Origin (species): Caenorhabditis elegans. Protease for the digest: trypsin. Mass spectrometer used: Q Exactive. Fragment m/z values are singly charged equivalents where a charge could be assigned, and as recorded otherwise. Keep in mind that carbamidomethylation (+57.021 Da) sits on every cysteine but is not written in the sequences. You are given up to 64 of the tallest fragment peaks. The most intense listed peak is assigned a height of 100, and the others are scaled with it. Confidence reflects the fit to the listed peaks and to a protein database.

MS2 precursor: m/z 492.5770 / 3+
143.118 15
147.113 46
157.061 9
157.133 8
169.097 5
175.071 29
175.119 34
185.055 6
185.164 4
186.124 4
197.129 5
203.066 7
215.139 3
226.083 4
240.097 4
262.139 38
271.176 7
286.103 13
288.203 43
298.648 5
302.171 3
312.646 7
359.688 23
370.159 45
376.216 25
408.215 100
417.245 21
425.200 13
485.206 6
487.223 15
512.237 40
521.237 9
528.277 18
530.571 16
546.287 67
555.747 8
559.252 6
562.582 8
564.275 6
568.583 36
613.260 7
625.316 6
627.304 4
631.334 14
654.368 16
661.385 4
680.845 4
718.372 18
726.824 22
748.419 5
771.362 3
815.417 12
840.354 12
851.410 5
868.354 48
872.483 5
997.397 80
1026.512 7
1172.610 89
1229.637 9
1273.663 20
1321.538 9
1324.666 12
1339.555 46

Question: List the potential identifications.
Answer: DSTPRFFISYDK, high

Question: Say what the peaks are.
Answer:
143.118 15 ?
147.113 46 y(1)
157.061 9 ?
157.133 8 ?
169.097 5 ?
175.071 29 a(2)
175.119 34 ?
185.055 6 b(2)-H2O
185.164 4 ?
186.124 4 ?
197.129 5 ?
203.066 7 b(2)
215.139 3 ?
226.083 4 ?
240.097 4 ?
262.139 38 y(2)
271.176 7 ?
286.103 13 b(3)-H2O
288.203 43 ?
298.648 5 ?
302.171 3 ?
312.646 7 ?
359.688 23 ?
370.159 45 ?
376.216 25 ?
408.215 100 ?
417.245 21 ?
425.200 13 y(3)
485.206 6 ?
487.223 15 ?
512.237 40 y(4)
521.237 9 ?
528.277 18 ?
530.571 16 ?
546.287 67 ?
555.747 8 ?
559.252 6 ?
562.582 8 ?
564.275 6 ?
568.583 36 ?
613.260 7 ?
625.316 6 y(5)
627.304 4 ?
631.334 14 ?
654.368 16 ?
661.385 4 internal PRFFI
680.845 4 y(11)^2
718.372 18 ?
726.824 22 ?
748.419 5 ?
771.362 3 ?
815.417 12 ?
840.354 12 ?
851.410 5 b(7)
868.354 48 ?
872.483 5 ?
997.397 80 ?
1026.512 7 ?
1172.610 89 y(9)
1229.637 9 ?
1273.663 20 y(10)
1321.538 9 ?
1324.666 12 ?
1339.555 46 ?

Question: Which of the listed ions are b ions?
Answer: b2 and b7.

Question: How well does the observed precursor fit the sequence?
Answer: The m/z should be 492.5770 in theory, so the error is 0.0 ppm.

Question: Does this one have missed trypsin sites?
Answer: 1, on the C-terminal side of R5.

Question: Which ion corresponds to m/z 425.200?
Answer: At m/z 425.200: y(3), corresponding to the last 3 residues (YDK), charge 1+.